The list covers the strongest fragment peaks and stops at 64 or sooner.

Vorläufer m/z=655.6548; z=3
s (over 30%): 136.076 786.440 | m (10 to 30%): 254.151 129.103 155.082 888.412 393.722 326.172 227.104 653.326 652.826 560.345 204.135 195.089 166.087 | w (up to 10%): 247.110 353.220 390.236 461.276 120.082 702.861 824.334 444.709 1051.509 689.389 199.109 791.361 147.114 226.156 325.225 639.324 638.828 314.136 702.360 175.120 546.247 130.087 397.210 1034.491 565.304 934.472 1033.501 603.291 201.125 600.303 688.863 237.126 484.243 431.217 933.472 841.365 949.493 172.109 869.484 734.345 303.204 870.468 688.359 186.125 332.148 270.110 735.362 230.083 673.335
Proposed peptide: AQQIC[+57.0215]TVLYPGDATENGK
Confidence: highly likely
Other possibilities: none in contention
Formula: C83H133N23O30S | Calculated monoisotopic mass: 1963.9309 Da | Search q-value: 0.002
Ion assignments: 136.076 imm. Y, 129.103 y1-H2O+, 888.412 y9+, 204.135 y2+, 444.709 y9++, 791.361 y8+, 147.114 y1+, 130.087 y1-NH3+, 172.109 a2+, 734.345 y7+, 186.125 y2-H2O+, 270.110 PGD internal

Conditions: The sample derives from Arabidopsis thaliana. Sample details: strain: Col-0; genotype: wild type; material: seedlings (cotyledons); treatment: none (no lincomycin); time: 6 days after sowing; extract: soluble protein fraction. The peptides come from proteins digested with trypsin. Recorded on Q Exactive.